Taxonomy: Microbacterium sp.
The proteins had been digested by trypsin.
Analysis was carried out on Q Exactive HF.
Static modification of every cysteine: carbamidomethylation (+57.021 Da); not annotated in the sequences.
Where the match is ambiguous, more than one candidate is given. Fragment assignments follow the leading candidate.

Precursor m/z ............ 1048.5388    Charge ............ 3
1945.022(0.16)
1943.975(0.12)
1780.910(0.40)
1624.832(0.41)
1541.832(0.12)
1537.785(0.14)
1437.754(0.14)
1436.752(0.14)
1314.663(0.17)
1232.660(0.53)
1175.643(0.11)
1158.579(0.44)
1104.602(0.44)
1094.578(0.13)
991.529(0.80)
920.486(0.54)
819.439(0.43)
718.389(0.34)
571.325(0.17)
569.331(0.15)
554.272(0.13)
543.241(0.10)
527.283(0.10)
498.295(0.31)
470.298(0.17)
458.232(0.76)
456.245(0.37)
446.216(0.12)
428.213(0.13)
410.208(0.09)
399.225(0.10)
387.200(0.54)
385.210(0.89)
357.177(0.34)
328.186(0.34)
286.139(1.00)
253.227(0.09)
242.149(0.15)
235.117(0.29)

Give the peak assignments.
- y3 +PDR, 387.200
- y4 +A, 458.232
- y5 +I, 571.325
- y6 +F, 718.389
- y7 +T, 819.439
- y8 +T, 920.486
- y9 +A, 991.529
- y10 +L, 1104.602
- y11 +A, 1175.643
- y12 +G, 1232.660
- y14 +GF, 1436.752
- y15 +T, 1537.785
- y16 +S, 1624.832
- y18 +GV, 1780.910
- y19 +Y, 1943.975
- b3 +VID, 328.186
- b4 +G, 385.210
- b5 +L, 498.295
- b6 +A, 569.331
- y26-H2O^2+, 1314.663
- a5, 470.298
- internal PH, 235.117
- internal GLA, 242.149
- internal IDG, 286.139
- internal DGLA, 357.177
- internal IDGL, 399.225
- internal PNPH, 446.216
- internal PHYGV, 554.272
- y14 M+1, 1437.754

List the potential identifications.
VIDGLAADPNPHYGVSTGFGALATTFIAPDR
How sure: 0.90
Alternative assignments: none close